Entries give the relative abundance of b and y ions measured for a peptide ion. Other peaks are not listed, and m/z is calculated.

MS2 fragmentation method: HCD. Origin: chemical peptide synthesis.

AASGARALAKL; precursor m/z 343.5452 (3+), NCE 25
132.102 80 y1
143.081 290 b2
230.114 10 b3
260.197 120 y2
331.234 40 y3
371.750 20 y7^2+
400.261 130 y8^2+
443.777 999 y9^2+
449.267 60 b10^2+
479.296 430 y10^2+
514.273 10 b6
698.394 150 b8
799.515 20 y8

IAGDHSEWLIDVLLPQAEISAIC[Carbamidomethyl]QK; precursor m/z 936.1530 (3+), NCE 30
147.113 20 y1
185.128 20 b2
275.171 30 y2
435.202 250 y3
448.698 30 b8^2+
494.236 20 b5
505.241 180 b9^2+
548.286 150 y4
561.783 110 b10^2+
619.296 879 b11^2+
622.819 539 y11^2+
668.830 170 b12^2+
679.361 30 y12^2+
706.355 330 y6
710.310 110 b7
819.439 130 y7
896.390 310 b8
948.482 180 y8
1009.474 440 b9
1019.519 280 y9
1122.558 170 b10
1147.578 80 y10
1237.585 450 b11
1244.630 999 y11
1336.653 330 b12
1357.714 70 y12
1449.737 220 b13
1562.821 100 b14

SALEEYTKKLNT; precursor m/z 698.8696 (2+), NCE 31
120.066 162 y1
159.076 999 b2
234.108 405 y2
272.160 945 b3
401.203 419 b4
475.287 648 y4
498.772 189 y8^2+
530.246 149 b5
563.293 432 y9^2+
582.319 122 b10^2+
603.382 378 y5
619.835 972 y10^2+
639.340 310 b11^2+
655.354 230 y11^2+
704.430 716 y6
867.493 756 y7
996.536 580 y8
1050.547 243 b9
1125.579 783 y9

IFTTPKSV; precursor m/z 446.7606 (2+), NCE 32
118.086 40 y1
205.118 50 y2
261.160 180 b2
333.213 110 y3
362.207 20 b3
430.266 999 y4
531.314 150 y5
632.361 230 y6
779.430 140 y7

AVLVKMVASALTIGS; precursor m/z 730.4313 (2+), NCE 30
106.050 30 y1
163.071 90 y2
171.113 659 b2
276.155 330 y3
284.197 559 b3
377.203 190 y4
383.265 320 b4
450.273 90 b9^2+
485.791 330 b10^2+
490.287 80 y5
511.360 40 b5
542.333 170 b11^2+
592.857 779 b12^2+
642.401 310 b6
741.469 430 b7
812.506 380 b8
899.538 340 b9
970.575 999 b10
1083.659 330 b11
1184.707 330 b12

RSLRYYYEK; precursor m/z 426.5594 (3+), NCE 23
147.113 140 y1
257.166 30 b4^2+
276.155 10 y2
420.230 90 b6^2+
439.219 20 y3
501.761 240 b7^2+
561.285 10 y8^2+
566.283 999 b8^2+
765.345 10 y5

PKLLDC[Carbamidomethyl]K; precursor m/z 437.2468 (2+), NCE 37
147.113 529 y1
226.155 370 b2
307.143 999 y2
339.239 180 b3
388.720 90 y6^2+
422.170 549 y3
535.254 470 y4
648.339 460 y5
776.433 220 y6

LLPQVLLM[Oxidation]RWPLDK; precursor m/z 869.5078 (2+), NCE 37
147.113 320 y1
227.175 320 b2
262.140 759 y2
375.224 120 y3
452.287 80 b4
472.277 999 y4
551.355 240 b5
594.334 80 y9^2+
643.868 80 y10^2+
658.356 280 y5
664.439 40 b6
707.897 80 y11^2+
756.424 719 y12^2+
796.455 40 b13^2+
814.457 400 y6
961.492 320 y7
1074.576 360 y8
1080.660 80 b9
1187.661 599 y9
1266.739 40 b10
1286.729 360 y10
1414.787 120 y11

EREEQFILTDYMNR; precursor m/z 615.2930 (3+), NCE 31
175.119 100 y1
286.151 20 b2
289.162 60 y2
292.136 10 y4^2+
336.651 70 b5^2+
400.174 20 y6^2+
410.185 140 b6^2+
415.194 20 b3
420.202 160 y3
456.716 20 y7^2+
466.727 60 b7^2+
523.269 20 b8^2+
544.236 90 b4
573.793 30 b9^2+
583.266 569 y4
672.295 519 b5
698.293 470 y5
799.340 849 y6
819.363 999 b6
912.424 729 y7
932.447 470 b7
1025.508 60 y8
1045.531 100 b8
1172.577 10 y9
1261.606 20 b10

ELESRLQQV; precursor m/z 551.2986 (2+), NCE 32
118.086 210 y1
243.134 170 b2
246.145 120 y2
615.310 170 b5
643.389 70 y5
728.394 130 b6
730.421 490 y6
856.452 430 b7
859.463 999 y7
972.547 70 y8
984.511 100 b8

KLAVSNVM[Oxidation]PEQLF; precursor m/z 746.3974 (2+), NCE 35
166.086 666 y1
242.186 100 b2
279.170 416 y2
313.223 117 b3
356.721 100 b7^2+
407.229 67 y3
412.292 350 b4
430.239 166 b8^2+
478.765 33 b9^2+
499.324 83 b5
543.287 117 b10^2+
613.367 250 b6
633.324 200 y5
663.858 33 b12^2+
712.435 583 b7
859.471 999 b8
956.523 50 b9
1085.566 283 b10
1213.625 133 b11

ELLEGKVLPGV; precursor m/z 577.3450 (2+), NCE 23
118.086 20 y1
243.134 350 b2
272.160 999 y3
356.218 80 b3
385.245 60 y4
456.282 160 y9^2+
485.261 50 b4
490.295 20 b9^2+
518.805 10 b10^2+
612.408 30 y6
669.429 360 y7
769.445 40 b7
798.472 370 y8
882.529 400 b8
911.556 330 y9
1036.604 20 b10

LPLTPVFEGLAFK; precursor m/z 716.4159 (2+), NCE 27
147.113 30 y1
211.144 360 b2
294.181 120 y2
324.228 150 b3
365.218 40 y3
425.276 440 b4
504.282 150 y9^2+
535.324 50 y5
554.805 100 y10^2+
621.397 10 b6
659.874 480 y12^2+
664.366 30 y6
811.435 80 y7
910.503 30 y8
954.529 10 b9
1007.556 999 y9
1067.614 10 b10
1108.604 270 y10
1138.651 20 b11
1221.688 180 y11
1318.741 30 y12